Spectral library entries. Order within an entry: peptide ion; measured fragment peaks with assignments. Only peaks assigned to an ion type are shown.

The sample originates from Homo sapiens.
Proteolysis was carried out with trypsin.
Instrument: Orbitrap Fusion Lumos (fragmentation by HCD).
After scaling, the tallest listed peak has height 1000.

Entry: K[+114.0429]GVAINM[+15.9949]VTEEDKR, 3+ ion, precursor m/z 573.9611
<pre>
158.09  90 = y1-17
175.12  81 = y1
303.21  620 = y2
349.20  85 = b6^2
389.19  107 = y6^2
399.24  102 = b3
422.72  156 = b7^2
470.27  122 = b4
547.28  88 = y4
552.62  89 = parent-64^3
583.36  141 = b5
661.33  91 = y11^2
676.33  221 = y5
697.40  208 = b6
777.38  1000 = y6
844.44  87 = b7
876.44  227 = y7
</pre>
Assignment confidence: 0.99

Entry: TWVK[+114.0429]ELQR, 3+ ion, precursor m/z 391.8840
<pre>
159.09  342 = imm W
175.12  401 = y1
260.14  861 = a2
286.15  170 = y2-17
288.13  397 = b2
303.18  313 = y2
394.23  53 = y5^2
399.23  54 = y3-17
416.26  457 = y3
443.76  75 = y6^2
527.29  155 = y4-18
545.30  1000 = y4
787.44  271 = y5
</pre>
Assignment confidence: 0.99

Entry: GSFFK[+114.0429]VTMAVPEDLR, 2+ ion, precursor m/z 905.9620
<pre>
288.20  421 = y2
629.33  911 = y5
681.33  253 = b5
728.39  286 = y6
780.41  208 = b6
799.42  457 = y7
930.47  408 = y8
1031.52  1000 = y9
1130.59  785 = y10
</pre>
Assignment confidence: 0.99